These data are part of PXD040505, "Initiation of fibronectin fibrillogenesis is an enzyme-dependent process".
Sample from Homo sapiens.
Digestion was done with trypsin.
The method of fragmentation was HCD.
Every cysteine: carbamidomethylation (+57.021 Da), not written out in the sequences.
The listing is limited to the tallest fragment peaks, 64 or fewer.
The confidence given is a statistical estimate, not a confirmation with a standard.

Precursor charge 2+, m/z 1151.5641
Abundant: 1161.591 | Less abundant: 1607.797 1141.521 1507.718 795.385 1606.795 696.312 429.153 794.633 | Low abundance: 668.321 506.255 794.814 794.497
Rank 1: CPGGGPAVVSCVPGPVYAASSGQK (0.60); else other (0.40)
Fragment assignments: 429.15 b5, 506.26 y5, 668.32 a8, 696.31 b8, 795.39 b9, 1141.52 b12, 1161.59 y12, 1507.72 y15, 1606.80 y16, 1607.80 y16 iso1